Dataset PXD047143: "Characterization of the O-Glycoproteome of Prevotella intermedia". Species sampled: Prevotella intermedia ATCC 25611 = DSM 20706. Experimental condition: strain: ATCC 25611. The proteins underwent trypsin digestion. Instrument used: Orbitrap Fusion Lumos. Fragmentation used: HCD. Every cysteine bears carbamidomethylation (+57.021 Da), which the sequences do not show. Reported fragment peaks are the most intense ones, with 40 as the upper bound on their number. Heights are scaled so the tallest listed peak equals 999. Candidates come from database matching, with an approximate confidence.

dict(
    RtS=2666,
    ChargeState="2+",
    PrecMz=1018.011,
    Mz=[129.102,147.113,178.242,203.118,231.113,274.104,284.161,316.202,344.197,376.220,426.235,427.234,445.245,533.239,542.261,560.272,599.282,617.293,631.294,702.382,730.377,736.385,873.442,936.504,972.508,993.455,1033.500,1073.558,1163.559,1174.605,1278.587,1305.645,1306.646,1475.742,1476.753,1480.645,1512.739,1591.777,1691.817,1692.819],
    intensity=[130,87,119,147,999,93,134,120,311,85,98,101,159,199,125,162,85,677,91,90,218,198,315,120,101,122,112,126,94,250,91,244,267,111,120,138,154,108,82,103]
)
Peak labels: 231.113: b2 | 617.293: b6 | 873.442: y8 | 344.197: b3 | 1306.646: y12 M+1 | 1174.605: y11 | 1305.645: y12 | 730.377: b7 | 736.385: y7 | 560.272: b5 | 445.245: b4 | 203.118: a2 | 129.102: y1-H2O | 1073.558: y10 | 542.261: b5-H2O | 1476.753: y14 M+1 | 316.202: a3 | 1475.742: y14 | 1692.819: y16 M+1 | 427.234: b4-H2O | 972.508: y9 | 274.104: int(TDG) | 702.382: a7 | 147.113: y1 | 376.220: y3 | 599.282: b6-H2O | 1691.817: y16
Best hit: [+26.0157]-FGITDGLMTTVHSTTATQK
Confidence: good
Calculated mass: 2034.0092 Da; Intensity explained: 78%; Bonds covered: 13 of 18; Neutral mass: 2034.007 Da; Order not fixed by the main ion series: F1-G2, S13-A16, T17-Q18